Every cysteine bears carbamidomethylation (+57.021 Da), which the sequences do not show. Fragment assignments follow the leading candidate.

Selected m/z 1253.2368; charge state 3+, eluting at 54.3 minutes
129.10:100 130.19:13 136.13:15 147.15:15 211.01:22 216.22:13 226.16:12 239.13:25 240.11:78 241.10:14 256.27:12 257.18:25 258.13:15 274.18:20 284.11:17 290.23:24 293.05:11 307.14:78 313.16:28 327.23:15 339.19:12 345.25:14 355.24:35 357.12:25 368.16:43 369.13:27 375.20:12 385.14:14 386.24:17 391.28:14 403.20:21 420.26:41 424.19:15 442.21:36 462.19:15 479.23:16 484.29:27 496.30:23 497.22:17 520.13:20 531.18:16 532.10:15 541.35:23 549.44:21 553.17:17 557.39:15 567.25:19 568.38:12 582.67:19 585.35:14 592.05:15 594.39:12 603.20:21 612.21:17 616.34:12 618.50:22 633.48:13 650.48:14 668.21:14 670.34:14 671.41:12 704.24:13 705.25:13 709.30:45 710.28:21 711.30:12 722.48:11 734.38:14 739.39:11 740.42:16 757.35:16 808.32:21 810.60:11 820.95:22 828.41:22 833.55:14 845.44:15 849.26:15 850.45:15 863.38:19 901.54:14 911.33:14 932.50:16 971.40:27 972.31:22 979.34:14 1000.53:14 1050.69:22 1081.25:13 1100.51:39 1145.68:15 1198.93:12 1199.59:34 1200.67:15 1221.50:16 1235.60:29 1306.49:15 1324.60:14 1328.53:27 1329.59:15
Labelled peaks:
y(1) 147.15
y(2) 307.14
y(3) 420.26
y(4) 549.44
y(5) 709.30
y(5)^2+ 355.24
y(6) 808.32
y(7) 971.40
y(8) 1100.51
y(10) 1328.53
b(2) 257.18
b(3) 386.24
b(6) 740.42
y(1)-18 129.10
y(3)-17 403.20
b(2)-18 239.13
b(2)-17 240.11
b(3)-18 368.16
b(4)-18 496.30
b(8)-18 850.45
b(13)-17 1324.60
y(18)^2+ or b(21)-18^2+ 1050.69
y(9) or b(11) 1199.59
Y immonium 136.13
y(5) iso1 710.28
y(10) iso1 1329.59
Proposed peptide: QQEKPEGAETTAATTN[Deamidated]GSLSDPSKEVEYVCELCK 85%
PTMs: deamidation on N16 | Elemental formula: C155H249N41O63S2 | Precursor error: -2.6 ppm | Share of listed intensity explained: 41% | Cleavages seen: 12 of 33 | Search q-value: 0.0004 | From protein: LIM and cysteine-rich domains protein 1 (LMCD1, Q9NZU5) | Residues: 214-247 | Measured neutral mass: 3756.689 Da

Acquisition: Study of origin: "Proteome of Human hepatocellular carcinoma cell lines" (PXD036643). Sample origin: Homo sapiens. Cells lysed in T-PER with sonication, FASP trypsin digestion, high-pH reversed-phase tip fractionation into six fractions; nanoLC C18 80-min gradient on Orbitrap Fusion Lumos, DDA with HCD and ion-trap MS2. Sample details: run type: fraction series; strain: HCCLM3; material: cultured cells; health: hepatocellular carcinoma; medium: DMEM with 10% fetal bovine serum; extract: whole-cell lysate tryptic peptides, high-pH reversed-phase fractionated; fraction: 3. enzyme=trypsin. Acquired with HCD fragmentation. Fragment tolerance: 0.5 m/z.